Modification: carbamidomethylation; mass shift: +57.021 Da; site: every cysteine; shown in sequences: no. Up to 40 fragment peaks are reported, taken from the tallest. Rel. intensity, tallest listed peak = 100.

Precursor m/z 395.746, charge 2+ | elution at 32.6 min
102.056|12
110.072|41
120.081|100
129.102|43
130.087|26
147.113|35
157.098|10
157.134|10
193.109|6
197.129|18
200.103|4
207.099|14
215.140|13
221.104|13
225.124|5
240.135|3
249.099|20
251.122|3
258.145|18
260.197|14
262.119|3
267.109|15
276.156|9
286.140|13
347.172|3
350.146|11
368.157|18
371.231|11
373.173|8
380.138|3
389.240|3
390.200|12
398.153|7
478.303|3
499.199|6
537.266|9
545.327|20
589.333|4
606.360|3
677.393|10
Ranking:
* LAQAFIK, near certain
Modifications: none | Formula: C38H63N9O9 | Explained intensity: 43% | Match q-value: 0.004 | Measured neutral mass: 789.477 Da
Matched peaks:
102.056|12 = n/a
110.072|41 = n/a
120.081|100 = imm. F
129.102|43 = y1-H2O
130.087|26 = y1-NH3
147.113|35 = y1
157.098|10 = n/a
157.134|10 = a2
193.109|6 = n/a
197.129|18 = n/a
200.103|4 = n/a
207.099|14 = n/a
215.140|13 = n/a
221.104|13 = n/a
225.124|5 = n/a
240.135|3 = n/a
249.099|20 = n/a
251.122|3 = n/a
258.145|18 = n/a
260.197|14 = y2
262.119|3 = n/a
267.109|15 = n/a
276.156|9 = n/a
286.140|13 = n/a
347.172|3 = internal QAF
350.146|11 = n/a
368.157|18 = n/a
371.231|11 = n/a
373.173|8 = n/a
380.138|3 = n/a
389.240|3 = n/a
390.200|12 = n/a
398.153|7 = n/a
478.303|3 = y4
499.199|6 = n/a
537.266|9 = n/a
545.327|20 = n/a
589.333|4 = y5-NH3
606.360|3 = y5
677.393|10 = y6
Likely interfering peptide: TEHMFFNEK (3+), giving 276.156 is y2, 368.157 is b3, 390.200 is y3, 499.199 is b4, 537.266 is y4

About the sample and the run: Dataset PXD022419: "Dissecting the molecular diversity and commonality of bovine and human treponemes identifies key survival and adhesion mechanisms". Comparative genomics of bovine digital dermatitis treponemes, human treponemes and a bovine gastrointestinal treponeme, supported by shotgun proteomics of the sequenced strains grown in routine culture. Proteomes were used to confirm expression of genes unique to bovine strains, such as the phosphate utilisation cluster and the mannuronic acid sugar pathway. Recorded for this sample: organism: Treponema pedis; material: cell pellet. enzyme=trypsin. MS/MS acquired on Q Exactive.